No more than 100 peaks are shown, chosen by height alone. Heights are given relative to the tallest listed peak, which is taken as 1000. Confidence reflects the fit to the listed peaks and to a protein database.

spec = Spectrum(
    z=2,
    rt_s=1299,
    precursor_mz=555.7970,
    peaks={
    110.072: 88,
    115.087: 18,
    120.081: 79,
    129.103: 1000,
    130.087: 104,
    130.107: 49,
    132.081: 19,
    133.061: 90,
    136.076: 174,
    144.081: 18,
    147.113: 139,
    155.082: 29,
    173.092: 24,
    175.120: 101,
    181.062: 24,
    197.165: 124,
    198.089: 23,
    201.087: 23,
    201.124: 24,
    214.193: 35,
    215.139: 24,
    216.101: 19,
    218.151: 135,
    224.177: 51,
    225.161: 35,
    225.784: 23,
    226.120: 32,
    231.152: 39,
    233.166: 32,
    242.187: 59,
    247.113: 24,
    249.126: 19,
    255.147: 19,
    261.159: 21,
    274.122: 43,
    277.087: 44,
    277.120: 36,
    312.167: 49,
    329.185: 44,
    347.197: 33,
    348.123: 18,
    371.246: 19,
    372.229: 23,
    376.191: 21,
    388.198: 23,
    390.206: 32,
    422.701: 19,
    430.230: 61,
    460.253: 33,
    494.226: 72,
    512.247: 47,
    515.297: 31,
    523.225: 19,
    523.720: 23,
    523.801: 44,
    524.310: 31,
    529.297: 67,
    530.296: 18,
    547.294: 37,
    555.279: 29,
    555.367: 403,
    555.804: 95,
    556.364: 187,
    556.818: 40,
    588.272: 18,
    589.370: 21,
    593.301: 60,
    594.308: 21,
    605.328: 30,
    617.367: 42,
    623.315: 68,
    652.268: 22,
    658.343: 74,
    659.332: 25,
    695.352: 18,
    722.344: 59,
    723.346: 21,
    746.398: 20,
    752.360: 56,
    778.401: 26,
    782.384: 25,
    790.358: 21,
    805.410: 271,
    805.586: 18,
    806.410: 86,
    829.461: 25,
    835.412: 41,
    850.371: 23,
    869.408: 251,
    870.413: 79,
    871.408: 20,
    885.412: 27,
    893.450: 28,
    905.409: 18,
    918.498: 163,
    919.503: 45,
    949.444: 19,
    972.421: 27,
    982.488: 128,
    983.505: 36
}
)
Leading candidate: KLFEVM[Oxidation]EAK 99%
Modified residues: oxidation on M6
Mass error: +0.3 ppm
Bond coverage: 8 of 8
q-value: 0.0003
Order taken from the database: none
Fragment assignments: 147.113 [y1], 218.151 [y2], 347.197 [y3], 494.226 [y4], 593.301 [y5], 722.344 [y6], 869.408 [y7], 982.488 [y8], 242.187 [b2], 617.367 [b5], 893.450 [b7], 129.103 [y1-18], 130.087 [y1-17], 201.124 [y2-17], 329.185 [y3-18], 430.230 [y4-64], 529.297 [y5-64], 658.343 [y6-64], 805.410 [y7-64], 918.498 [y8-64], 224.177 [b2-18], 225.161 [b2-17], 371.246 [b3-18], 372.229 [b3-17], 746.398 [b6-18], 214.193 [a2], 589.370 [a5], 523.801 [prec-64(2+)], 547.294 [prec-17(2+)], 348.123 [internal-M[Oxidation]EA], 390.206 [internal-LFE], 523.225 [internal-FEVM[Oxidation]], 120.081 [immonium F], 130.107 [y1-18 isotope], 530.296 [y5-64 isotope], 594.308 [y5 isotope], 723.346 [y6 isotope], 806.410 [y7-64 isotope], 870.413 [y7 isotope], 919.503 [y8-64 isotope]

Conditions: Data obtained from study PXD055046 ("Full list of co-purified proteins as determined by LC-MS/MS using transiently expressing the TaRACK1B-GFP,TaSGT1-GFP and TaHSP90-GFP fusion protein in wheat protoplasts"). organism=Triticum aestivum. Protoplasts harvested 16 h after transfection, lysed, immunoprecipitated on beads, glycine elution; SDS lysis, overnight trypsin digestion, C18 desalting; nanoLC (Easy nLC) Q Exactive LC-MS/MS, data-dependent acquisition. Protein digestion was performed with trypsin. Peptides were fragmented with HCD.